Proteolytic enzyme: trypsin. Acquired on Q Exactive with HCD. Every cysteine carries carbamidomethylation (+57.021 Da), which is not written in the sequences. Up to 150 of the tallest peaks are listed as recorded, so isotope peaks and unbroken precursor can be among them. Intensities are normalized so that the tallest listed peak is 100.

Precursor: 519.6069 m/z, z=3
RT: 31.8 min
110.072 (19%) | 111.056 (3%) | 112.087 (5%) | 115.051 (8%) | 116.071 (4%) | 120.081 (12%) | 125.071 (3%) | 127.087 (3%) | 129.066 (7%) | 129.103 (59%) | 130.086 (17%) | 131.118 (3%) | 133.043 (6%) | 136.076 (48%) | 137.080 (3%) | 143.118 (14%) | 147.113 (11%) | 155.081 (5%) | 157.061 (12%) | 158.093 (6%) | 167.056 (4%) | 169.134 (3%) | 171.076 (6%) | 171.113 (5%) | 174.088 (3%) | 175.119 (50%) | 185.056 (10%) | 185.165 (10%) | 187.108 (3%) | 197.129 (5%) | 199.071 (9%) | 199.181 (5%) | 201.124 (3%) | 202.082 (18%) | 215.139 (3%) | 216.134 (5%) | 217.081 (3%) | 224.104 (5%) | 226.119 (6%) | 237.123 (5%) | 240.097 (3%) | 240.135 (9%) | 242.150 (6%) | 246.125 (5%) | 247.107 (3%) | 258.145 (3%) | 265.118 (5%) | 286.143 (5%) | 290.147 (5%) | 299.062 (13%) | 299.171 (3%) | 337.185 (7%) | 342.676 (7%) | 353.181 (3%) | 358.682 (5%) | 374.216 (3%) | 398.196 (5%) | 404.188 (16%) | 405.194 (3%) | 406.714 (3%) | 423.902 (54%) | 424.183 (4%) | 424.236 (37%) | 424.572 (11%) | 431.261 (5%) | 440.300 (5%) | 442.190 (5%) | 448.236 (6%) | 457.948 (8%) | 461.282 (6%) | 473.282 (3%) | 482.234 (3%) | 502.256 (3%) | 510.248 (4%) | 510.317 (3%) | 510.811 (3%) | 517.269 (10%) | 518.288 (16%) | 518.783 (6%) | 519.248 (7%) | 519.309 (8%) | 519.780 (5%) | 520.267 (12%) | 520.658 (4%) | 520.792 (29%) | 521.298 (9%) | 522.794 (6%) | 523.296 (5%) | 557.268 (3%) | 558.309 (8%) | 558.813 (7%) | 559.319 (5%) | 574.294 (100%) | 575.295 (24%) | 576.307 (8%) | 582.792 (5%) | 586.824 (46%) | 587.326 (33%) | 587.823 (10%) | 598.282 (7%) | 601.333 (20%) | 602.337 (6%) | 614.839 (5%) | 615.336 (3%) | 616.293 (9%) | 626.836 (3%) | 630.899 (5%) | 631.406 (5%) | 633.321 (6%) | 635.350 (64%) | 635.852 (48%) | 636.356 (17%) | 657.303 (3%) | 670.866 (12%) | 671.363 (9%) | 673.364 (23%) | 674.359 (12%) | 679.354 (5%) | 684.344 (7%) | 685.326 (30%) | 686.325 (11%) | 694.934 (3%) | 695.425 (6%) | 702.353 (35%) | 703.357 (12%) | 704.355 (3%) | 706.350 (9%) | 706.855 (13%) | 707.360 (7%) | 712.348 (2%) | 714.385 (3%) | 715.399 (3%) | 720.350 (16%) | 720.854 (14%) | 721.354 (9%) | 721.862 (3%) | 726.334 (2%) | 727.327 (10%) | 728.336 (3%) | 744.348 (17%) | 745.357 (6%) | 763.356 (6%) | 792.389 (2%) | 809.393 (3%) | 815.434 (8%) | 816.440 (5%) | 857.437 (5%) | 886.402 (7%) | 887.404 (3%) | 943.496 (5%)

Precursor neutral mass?
1555.799 Da; that is (m/z − 1.00728) times 3.

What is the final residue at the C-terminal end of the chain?
R, that is, arginine.

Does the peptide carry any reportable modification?
No, none to report.

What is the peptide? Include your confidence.
ESAPGALREETLQR - high, 99%

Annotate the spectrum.
112.087 = imm R-NH3, 158.093 = y1-NH3+, 175.119 = y1+, 199.071 = b2-H2O+, 217.081 = b2+, 423.902 = y11+++, 424.183 = b5-H2O+, 424.236 = y11+++ 13C, 424.572 = y11+++ 13C2, 442.190 = b5+, 522.794 = y8++, 523.296 = y8++ 13C, 558.309 = y9++, 558.813 = y9++ 13C, 559.319 = y9++ 13C2, 586.824 = y10++, 587.326 = y10++ 13C, 587.823 = y10++ 13C2, 626.836 = y11-NH3++, 635.350 = y11++, 635.852 = y11++ 13C, 636.356 = y11++ 13C2, 670.866 = y12++, 671.363 = y12++ 13C, 714.385 = y13++